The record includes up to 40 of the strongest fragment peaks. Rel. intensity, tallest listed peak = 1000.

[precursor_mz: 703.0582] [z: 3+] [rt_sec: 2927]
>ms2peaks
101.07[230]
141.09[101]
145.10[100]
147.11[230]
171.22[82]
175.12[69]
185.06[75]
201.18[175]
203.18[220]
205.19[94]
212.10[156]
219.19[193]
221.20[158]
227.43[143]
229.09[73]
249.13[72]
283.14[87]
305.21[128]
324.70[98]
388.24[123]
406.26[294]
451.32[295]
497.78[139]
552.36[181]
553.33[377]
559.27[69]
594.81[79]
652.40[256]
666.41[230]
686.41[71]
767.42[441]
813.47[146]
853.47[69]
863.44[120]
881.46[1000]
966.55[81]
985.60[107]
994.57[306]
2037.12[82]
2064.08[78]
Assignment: (+304.21)-TFVDNIQTAFNTK(+304.21)
Estimated confidence: 99%
Could also be: none close
Elemental formula: C81[13C]14H151N23[15N]2O28
Precursor mass error: -2.0 ppm
Bonds covered: 9 of 12
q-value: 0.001
Protein match: Integrator complex subunit 1 (INTS1, A0A452E9D7)
Position in protein: 248-260
Organism: Capra hircus
Neutral mass: 2106.153 Da
Order taken from the database: I6-A9
Peak labels:
881.46: b5
767.42: b4
553.33: b2
451.32: y1
406.26: b1
652.40: b3
101.07: imm. Q
666.41: y3
552.36: y2
813.47: y4
305.21: tag ion
853.47: a5

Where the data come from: Material from Capra hircus was analysed. The sample: strain: Anhui white goat; material: ovary; itraq mix: prepubertal and pubertal ovaries. Digested with trypsin. Acquisition instrument: Q Exactive HF.